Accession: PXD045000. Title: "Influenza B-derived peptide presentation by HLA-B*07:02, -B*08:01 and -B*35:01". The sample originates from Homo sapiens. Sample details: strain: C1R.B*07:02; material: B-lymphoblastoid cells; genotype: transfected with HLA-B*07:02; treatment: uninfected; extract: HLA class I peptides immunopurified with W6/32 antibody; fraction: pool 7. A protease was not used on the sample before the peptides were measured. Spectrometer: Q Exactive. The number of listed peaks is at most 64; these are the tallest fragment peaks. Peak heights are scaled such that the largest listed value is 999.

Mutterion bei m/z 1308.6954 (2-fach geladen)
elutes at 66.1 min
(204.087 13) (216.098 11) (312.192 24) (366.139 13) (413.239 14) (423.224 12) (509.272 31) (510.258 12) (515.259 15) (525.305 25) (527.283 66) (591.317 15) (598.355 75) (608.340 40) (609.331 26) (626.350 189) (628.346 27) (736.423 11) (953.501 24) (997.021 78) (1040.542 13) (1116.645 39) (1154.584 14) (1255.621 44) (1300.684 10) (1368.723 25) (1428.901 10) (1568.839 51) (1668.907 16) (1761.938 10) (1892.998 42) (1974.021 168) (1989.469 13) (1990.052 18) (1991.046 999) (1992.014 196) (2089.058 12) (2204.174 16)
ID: TPITNVPPEVTVLTNSPVELREPN
Estimated confidence: 99%
Alternative assignments: none
Formula: C115H190N30O39
Cleavages seen: 12 of 23
Ions assigned: y4 = 515.259; y5 +L = 628.346; y8 +PVE = 953.501; y9 +S = 1040.542; y10 +N = 1154.584; y11 +T = 1255.621; y12 +L = 1368.723; y14 +TV = 1568.839; y18 = 1991.046; y20 +NV = 2204.174; b3 +TPI = 312.192; b4 +T = 413.239; b5 +N = 527.283; b6 +V = 626.350; y18-17 = 1974.021; b5-18 = 509.272; b5-17 = 510.258; b6-18 = 608.340; b6-17 = 609.331; a6 = 598.355; internal TN = 216.098; internal VPPE = 423.224; internal PITNV = 525.305